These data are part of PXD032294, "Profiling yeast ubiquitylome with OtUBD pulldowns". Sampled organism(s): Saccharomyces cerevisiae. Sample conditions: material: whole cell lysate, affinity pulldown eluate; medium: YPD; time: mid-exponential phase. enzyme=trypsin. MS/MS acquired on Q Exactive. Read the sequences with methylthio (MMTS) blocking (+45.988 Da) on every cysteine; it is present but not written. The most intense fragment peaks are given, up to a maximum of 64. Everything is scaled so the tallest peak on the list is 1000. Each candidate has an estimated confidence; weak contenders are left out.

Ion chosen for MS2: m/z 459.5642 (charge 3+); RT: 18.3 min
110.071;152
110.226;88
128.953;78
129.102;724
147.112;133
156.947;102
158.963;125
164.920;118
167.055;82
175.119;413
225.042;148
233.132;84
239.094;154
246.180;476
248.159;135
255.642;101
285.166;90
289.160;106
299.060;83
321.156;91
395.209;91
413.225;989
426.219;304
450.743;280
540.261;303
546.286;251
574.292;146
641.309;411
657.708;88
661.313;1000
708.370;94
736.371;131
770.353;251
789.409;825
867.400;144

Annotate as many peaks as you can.
y1 (175.119) | y2 (289.160) | y3 (426.219) | y4 (540.261) | y5 (641.309) | y5 2+ (321.156) | y6 (770.353) | y7 (867.400) | b2 (285.166) | b3 (413.225) | b4 2+ (255.642) | b6 (736.371) | b3-H2O (395.209) | imm. H (110.071)

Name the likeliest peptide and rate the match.
QRQPPETNHNR
Confidence: 0.99